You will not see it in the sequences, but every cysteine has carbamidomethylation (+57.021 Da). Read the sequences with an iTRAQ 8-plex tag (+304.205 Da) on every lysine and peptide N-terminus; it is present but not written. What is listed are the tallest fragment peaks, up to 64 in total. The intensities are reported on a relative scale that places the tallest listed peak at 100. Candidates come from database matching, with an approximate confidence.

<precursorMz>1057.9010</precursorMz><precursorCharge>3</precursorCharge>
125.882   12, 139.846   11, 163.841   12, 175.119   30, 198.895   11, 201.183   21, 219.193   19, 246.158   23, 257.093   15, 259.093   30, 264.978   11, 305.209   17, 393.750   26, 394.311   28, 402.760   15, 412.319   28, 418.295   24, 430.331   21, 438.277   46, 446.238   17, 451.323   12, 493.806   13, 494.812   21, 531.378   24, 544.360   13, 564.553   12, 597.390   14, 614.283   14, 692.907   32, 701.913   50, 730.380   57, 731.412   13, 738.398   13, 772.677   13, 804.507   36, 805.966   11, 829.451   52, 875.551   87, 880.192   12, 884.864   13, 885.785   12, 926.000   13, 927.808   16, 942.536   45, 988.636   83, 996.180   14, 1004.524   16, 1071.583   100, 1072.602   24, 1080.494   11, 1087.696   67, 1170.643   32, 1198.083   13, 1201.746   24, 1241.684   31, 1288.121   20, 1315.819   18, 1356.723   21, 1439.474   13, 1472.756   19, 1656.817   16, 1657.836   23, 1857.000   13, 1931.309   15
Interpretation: LLTTAALVNNSLANDDAVEIVNGLAEAR
Match probability: 0.90
Could also be: none
Modifications: only the fixed ones; Formula: C129[13C]7H231N38[15N]O47; Theoretical neutral mass: 3170.7090 Da; Mass error: -8.8 ppm; Observed mass: 3170.681 Da; Order not fixed by the main ion series: T3-A5, N10-L12, A13-D15, N22-L24, A25-E26
Peak annotations: y10 (1071.583), b6 (875.551), b7 (988.636), b8 (1087.696), y7 (730.380), y8 (829.451), y9 (942.536), b5 (804.507), y11 (1170.643), y12 (1241.684), y1 (175.119), b1 (418.295), b9 (1201.746), b2 (531.378), y2 (246.158), y13 (1356.723), y4 (446.238), y16 (1656.817)

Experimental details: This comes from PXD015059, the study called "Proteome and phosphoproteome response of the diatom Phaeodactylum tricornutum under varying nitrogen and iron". Organism: Phaeodactylum tricornutum. Digestion: trypsin. Instrument: LTQ Orbitrap Velos.